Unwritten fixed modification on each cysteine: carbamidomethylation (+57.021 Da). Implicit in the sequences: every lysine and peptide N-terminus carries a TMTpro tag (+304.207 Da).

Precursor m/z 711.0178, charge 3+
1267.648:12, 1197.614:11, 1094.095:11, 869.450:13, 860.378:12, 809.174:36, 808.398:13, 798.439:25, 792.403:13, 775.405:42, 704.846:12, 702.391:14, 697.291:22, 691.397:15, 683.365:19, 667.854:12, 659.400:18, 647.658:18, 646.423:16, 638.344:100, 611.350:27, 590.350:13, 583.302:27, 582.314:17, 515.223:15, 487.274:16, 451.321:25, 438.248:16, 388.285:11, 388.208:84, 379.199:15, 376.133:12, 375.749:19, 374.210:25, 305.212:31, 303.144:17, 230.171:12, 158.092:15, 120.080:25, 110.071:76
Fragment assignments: y1 (451.321), y2 (611.350), y4 (869.450), b3 (638.344), b4 (775.405), b4^2 (388.208), b6^2 (487.274), b4-H2O^2 (379.199), H immonium (110.071), F immonium (120.080), tag ion (305.212)
Top candidate: FADHVVCEEECK
Probability correct: 99%
Elemental formula: C79[13C]14H145N19[15N]4O29S2
Calculated mass: 2130.0371 Da
Explained intensity: 48%
Protein match: Potassium channel subfamily T member 1 (KCNT1, Q5JUK3)
Taxon: Homo sapiens

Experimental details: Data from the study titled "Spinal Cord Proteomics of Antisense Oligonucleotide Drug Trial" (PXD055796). The material is from Homo sapiens. Urea lysis, LysC/trypsin digestion, HLB desalting, TMT labelling with a pooled internal standard per batch, high-pH reversed-phase offline fractionation, nano C18 180-min gradient, data-dependent HCD MS/MS on Orbitrap Astral. Sample conditions: run type: fraction series; material: spinal cord tissue; extract: high-pH reversed-phase peptide fraction; fraction: 56. Proteins were cut into peptides with trypsin. Instrument: Orbitrap Astral; fragmentation: HCD.